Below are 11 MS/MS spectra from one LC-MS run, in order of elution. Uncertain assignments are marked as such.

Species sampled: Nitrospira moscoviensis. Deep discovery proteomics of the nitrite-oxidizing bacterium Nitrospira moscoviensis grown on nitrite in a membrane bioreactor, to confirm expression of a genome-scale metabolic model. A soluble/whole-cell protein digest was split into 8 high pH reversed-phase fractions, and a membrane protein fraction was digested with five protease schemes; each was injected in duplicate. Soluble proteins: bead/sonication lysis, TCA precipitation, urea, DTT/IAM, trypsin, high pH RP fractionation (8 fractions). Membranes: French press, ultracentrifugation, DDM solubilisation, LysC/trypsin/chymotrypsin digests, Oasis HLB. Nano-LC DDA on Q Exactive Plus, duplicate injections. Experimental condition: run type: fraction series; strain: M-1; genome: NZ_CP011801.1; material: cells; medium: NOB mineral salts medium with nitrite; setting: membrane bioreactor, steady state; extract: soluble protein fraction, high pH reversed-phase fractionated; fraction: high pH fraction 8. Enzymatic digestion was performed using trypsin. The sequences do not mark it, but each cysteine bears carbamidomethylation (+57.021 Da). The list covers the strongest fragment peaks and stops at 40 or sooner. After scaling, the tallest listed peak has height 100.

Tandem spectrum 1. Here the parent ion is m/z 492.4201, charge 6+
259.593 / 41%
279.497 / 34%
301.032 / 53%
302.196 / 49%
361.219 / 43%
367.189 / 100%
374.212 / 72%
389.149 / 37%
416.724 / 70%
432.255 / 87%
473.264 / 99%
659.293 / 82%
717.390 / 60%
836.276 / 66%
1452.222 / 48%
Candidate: RAVGPHDVLIVISHCGICHSDIHQAR as its M+2 isotope
P(correct): 0.60
Other contenders: another sequence or form [0.40]
Identified fragments: b7(2+) (367.19) | y3 (374.21) | b8(2+) (416.72) | b9(2+) (473.26)

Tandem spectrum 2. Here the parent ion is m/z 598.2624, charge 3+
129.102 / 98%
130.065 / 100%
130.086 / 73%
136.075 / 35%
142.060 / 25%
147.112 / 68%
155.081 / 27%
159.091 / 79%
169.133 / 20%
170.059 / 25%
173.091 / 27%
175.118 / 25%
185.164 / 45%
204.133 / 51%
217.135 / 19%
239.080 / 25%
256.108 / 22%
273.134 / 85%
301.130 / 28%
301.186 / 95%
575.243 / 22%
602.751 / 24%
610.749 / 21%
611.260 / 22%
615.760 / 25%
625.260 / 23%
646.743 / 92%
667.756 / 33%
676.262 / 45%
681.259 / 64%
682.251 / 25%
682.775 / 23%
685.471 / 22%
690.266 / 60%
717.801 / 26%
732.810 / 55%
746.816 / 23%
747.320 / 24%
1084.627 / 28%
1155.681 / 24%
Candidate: NWLMPMHQTDSLPGK with a calcium ion in place of two protons (+37.947 Da); the site is not settled
P(correct): 0.40
Other contenders: another sequence or form [0.60]
Identified fragments: y1-H2O (129.10) | y1-NH3 (130.09) | y1 (147.11) | int PG (155.08) | immonium W (159.09) | y2 (204.13) | a2 (273.13) | b2 (301.13) | y3 (301.19) | y11-H2O(2+) (615.76) | b10(2+) (646.74) | b11-H2O(2+) (681.26) | b11(2+) (690.27) | b12(2+) (746.82) | b12(2+) M+1 (747.32)

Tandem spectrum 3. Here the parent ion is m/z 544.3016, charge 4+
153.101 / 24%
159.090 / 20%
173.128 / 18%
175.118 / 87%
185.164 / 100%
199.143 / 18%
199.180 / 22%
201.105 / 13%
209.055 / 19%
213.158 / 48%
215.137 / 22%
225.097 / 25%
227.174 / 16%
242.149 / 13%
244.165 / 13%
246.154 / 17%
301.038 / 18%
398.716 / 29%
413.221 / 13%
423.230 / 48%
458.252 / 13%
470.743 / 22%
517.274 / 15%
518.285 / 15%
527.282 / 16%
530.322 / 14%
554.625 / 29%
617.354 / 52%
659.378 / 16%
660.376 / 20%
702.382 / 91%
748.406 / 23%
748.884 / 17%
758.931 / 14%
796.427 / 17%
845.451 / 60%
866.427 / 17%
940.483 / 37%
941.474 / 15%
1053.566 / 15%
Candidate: IVVLSHGTIAEIGSHEELLR as its M+1 isotope
P(correct): 0.90
Other contenders: none close
PTMs: none | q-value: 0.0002
Identified fragments: y1 (175.12) | a2 (185.16) | int VV (199.14) | int LL-CO (199.18) | b2 (213.16) | int TI (215.14) | int SH (225.10) | int LL (227.17) | y6(2+) (398.72) | y8(2+) (470.74) | y9-H2O(2+) (518.29) | y9(2+) (527.28) | y4 (530.32) | y15(3+) (554.63) | b12(2+) (617.35) | y5 (659.38) | y5 M+1 (660.38) | y6 (796.43) | y7-NH3 (866.43) | y8 (940.48) | y9 (1053.57)

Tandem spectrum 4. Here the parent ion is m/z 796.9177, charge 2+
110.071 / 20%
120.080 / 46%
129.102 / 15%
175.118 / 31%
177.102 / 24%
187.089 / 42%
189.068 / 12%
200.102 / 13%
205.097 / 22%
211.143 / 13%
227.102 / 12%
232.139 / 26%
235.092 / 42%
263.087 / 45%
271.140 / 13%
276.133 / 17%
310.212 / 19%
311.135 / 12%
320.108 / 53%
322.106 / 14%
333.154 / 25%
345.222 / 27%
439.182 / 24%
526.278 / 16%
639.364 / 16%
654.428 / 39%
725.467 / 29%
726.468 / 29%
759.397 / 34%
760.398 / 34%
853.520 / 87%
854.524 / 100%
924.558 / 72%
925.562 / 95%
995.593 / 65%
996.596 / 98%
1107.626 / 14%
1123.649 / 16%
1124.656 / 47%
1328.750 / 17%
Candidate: MMGFQAAGAAPIVLGR as its M+3 isotope
P(correct): 0.99
Other contenders: none close
PTMs: none | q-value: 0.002
Identified fragments: immonium F (120.08) | y1 (175.12) | int GF-CO (177.10) | int MG (189.07) | int QA (200.10) | int GF (205.10) | int PI (211.14) | y2 (232.14) | a2 (235.09) | b2 (263.09) | int QAA (271.14) | int FQ (276.13) | int PIV (310.21) | b3 (320.11) | int GFQ (333.15) | y3 (345.22) | y6 (654.43) | y7 (725.47) | y7 M+1 (726.47) | y9 (853.52) | y9 M+1 (854.52) | y10 (924.56) | y10 M+1 (925.56) | y11 (995.59) | y11 M+1 (996.60) | y12 (1123.65) | y12 M+1 (1124.66)

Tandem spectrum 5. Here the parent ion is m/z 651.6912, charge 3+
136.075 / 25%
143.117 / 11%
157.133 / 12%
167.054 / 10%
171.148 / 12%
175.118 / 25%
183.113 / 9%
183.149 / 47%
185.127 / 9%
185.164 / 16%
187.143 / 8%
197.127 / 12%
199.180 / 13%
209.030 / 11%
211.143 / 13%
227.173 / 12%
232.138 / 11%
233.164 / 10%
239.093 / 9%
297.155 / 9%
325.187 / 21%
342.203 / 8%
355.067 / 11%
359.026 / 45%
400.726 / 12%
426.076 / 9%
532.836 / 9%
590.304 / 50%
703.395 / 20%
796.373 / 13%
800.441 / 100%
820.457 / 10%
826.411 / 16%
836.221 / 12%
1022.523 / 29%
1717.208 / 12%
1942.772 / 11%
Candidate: LLMTHETLTIPINMIGR
P(correct): 0.90
Other contenders: none close
PTMs: none | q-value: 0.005
Identified fragments: y1 (175.12) | int IP-CO (183.15) | a2 (199.18) | int IP (211.14) | b2 (227.17) | y2 (232.14) | int PIN (325.19) | y7(2+) (400.73) | y5 (590.30) | y6 (703.40) | y7 (800.44) | b7 (826.41) | b9-H2O (1022.52)

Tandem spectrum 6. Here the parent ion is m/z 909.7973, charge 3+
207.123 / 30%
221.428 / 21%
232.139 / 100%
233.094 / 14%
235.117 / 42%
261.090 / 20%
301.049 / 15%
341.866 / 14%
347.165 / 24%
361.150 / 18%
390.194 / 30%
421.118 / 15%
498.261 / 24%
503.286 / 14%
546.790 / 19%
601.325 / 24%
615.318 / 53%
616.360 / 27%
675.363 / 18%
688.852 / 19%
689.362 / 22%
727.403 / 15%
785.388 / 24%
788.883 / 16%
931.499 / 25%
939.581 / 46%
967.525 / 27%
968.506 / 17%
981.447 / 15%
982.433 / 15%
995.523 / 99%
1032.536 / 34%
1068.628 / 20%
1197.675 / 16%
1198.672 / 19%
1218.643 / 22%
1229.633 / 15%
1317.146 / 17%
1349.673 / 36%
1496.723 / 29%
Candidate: SSSQRPAAPLPHFMSVTGFGPLLN[Deamidated]GR as its M+2 isotope
P(correct): 0.55
Other contenders: another sequence or form [0.45]
Identified fragments: int PH-CO (207.12) | y2 (232.14) | int PH (235.12) | y3 (347.17) | b10(2+) (498.26) | b11(2+) (546.79) | b12(2+) (615.32) | b13(2+) (688.85) | y7 (727.40) | b8 (785.39) | b15-H2O(2+) (788.88) | y9 (931.50) | a10 (967.53) | b10 (995.52) | y10 (1032.54) | y12 (1218.64) | b12 (1229.63) | y13 (1349.67) | y14 (1496.72)

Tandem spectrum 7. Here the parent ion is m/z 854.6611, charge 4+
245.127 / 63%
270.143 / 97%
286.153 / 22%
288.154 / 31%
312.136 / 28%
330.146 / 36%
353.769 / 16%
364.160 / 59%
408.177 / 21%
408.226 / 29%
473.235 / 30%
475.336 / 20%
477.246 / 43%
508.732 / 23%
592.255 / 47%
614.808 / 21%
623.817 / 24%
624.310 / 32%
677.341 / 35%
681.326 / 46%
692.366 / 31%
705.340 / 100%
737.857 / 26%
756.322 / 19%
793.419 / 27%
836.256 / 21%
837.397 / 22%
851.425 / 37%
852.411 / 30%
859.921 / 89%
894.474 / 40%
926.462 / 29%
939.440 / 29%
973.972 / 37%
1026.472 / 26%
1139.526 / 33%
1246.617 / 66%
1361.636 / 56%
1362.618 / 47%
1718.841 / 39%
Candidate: TVSFPMPEHIPMTPMPFLN[Deamidated]GGTHTTGGGLNFK as its M+1 isotope
P(correct): 0.90
Other contenders: none close
PTMs: deamidation on N19
Identified fragments: int FP (245.13) | b3-H2O (270.14) | b3 (288.15) | int PMT-H2O (312.14) | int PMT (330.15) | int PEH (364.16) | y3 (408.23) | int PFLN[Deamidated] (473.24) | int PEHI (477.25) | int PMPEH (592.26) | y13-H2O(2+) (614.81) | y13(2+) (623.82) | y14(2+) (681.33) | y7 (692.37) | int PMPEHI (705.34) | y15(2+) (737.86) | y8 (793.42) | y17-NH3(2+) (851.43) | y17(2+) (859.92) | y9 (894.47) | y19(2+) (973.97) | b9 (1026.47) | y13 (1246.62) | y14 (1361.64) | y17 (1718.84)

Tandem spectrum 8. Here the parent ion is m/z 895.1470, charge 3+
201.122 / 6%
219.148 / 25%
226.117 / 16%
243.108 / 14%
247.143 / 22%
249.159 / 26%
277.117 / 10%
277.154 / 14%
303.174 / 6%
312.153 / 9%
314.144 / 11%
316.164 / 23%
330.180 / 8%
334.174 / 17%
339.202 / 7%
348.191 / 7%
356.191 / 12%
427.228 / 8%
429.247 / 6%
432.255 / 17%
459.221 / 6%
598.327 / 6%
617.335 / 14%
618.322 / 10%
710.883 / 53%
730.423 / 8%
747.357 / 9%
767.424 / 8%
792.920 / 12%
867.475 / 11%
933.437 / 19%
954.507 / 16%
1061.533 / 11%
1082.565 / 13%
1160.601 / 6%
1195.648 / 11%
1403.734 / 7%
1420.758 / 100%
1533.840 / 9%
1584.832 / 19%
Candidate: VFSLFEANQLIPQLQSHLSQVQR as its M+1 isotope
P(correct): 0.95
Other contenders: none close
PTMs: none | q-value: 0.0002
Identified fragments: int SL (201.12) | a2 (219.15) | int PQ (226.12) | int NQ (243.11) | b2 (247.14) | int FE (277.12) | y2 (303.17) | int ANQ (314.14) | b3-H2O (316.16) | int FSL-H2O (330.18) | b3 (334.17) | int IPQ (339.20) | int FSL (348.19) | int NQL (356.19) | int ANQL (427.23) | b4-H2O (429.25) | y10(2+) (598.33) | y5 (617.34) | y12(2+) (710.88) | y6 (730.42) | y13(2+) (767.42) | y7 (867.48) | y8 (954.51) | y9 (1082.57) | y10 (1195.65) | y12-NH3 (1403.73) | y12 (1420.76) | y13 (1533.84)

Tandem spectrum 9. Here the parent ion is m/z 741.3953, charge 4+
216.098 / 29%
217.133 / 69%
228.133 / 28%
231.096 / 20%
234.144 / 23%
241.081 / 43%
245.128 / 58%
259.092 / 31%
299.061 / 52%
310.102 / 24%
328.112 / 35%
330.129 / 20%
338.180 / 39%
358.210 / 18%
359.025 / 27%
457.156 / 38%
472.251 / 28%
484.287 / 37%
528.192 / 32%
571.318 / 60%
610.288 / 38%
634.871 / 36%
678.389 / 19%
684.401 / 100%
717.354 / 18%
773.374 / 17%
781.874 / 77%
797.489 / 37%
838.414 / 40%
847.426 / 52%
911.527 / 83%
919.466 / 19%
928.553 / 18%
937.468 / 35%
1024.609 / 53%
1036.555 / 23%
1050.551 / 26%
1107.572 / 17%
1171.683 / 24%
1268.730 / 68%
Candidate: QSEEAVSGALHQITELPFLNILSHLSK as its M+1 isotope
P(correct): 0.90
Other contenders: none close
PTMs: none | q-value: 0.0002
Identified fragments: b2 (216.10) | int PF-CO (217.13) | int LN (228.13) | int TE (231.10) | y2 (234.14) | int EE-H2O (241.08) | int PF (245.13) | int EE (259.09) | b3-NH3 (328.11) | int EEA (330.13) | int LSH (338.18) | int LPF (358.21) | b4-NH3 (457.16) | int PFLN (472.25) | y4 (484.29) | b5-NH3 (528.19) | y5 (571.32) | b12-H2O(2+) (610.29) | y11(2+) (634.87) | y6 (684.40) | b14-H2O(2+) (717.35) | b15-H2O(2+) (781.87) | y7 (797.49) | b16-H2O(2+) (838.41) | b16(2+) (847.43) | y8 (911.53) | y9 (1024.61) | y10 (1171.68) | y11 (1268.73)

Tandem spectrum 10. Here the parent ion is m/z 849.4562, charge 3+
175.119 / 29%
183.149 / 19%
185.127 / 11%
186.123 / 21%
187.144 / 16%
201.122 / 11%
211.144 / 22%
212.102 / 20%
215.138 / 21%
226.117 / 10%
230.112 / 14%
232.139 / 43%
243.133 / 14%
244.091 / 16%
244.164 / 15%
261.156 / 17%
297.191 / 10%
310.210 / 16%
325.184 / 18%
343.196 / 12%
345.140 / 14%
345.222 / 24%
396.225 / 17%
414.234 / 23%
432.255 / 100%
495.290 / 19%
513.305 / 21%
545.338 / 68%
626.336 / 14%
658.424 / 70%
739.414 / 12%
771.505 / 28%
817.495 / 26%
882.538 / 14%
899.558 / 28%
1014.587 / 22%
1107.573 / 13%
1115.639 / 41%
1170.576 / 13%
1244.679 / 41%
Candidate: AGTLAVMLSDGATIETDQLLISIGR as its M+1 isotope
P(correct): 0.99
Other contenders: none close
PTMs: none | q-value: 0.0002
Identified fragments: y1 (175.12) | int LA (185.13) | int TL-CO (187.14) | int LS (201.12) | b3-H2O (212.10) | int TL (215.14) | b3 (230.11) | y2 (232.14) | int IE (243.13) | int DQ (244.09) | b4-H2O (325.18) | b4 (343.20) | int TDQ (345.14) | y3 (345.22) | b5-H2O (396.23) | b5 (414.23) | y4 (432.26) | b6-H2O (495.29) | b6 (513.31) | y5 (545.34) | b7-H2O (626.34) | y6 (658.42) | b8-H2O (739.41) | y7 (771.51) | y8-NH3 (882.54) | y8 (899.56) | y9 (1014.59) | y10 (1115.64) | b13-H2O (1170.58) | y11 (1244.68)

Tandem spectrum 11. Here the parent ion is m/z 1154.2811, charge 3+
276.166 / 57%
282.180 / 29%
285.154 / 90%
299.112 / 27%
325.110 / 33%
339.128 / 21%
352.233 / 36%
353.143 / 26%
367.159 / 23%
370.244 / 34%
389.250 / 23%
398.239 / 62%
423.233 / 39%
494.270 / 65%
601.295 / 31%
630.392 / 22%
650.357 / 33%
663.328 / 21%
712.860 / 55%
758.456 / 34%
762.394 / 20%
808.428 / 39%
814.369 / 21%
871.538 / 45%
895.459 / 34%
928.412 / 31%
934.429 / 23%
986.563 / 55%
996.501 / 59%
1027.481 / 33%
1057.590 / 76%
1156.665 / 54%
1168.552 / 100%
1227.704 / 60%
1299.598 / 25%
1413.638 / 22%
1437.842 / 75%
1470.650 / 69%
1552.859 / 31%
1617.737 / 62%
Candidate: ALATDPSFM[Oxidation]LLDEPFAGIDPIAVADIQQIITR as its M+3 isotope
P(correct): 0.85
Other contenders: another sequence or form [0.15]
PTMs: oxidation on M9 | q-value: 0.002
Identified fragments: y2 (276.17) | int PIA (282.18) | y3 (389.25) | int PFAGID (601.30) | y5 (630.39) | y6 (758.46) | y7 (871.54) | y8 (986.56) | y9 (1057.59) | y10 (1156.67) | y11 (1227.70) | y13 (1437.84) | y14 (1552.86)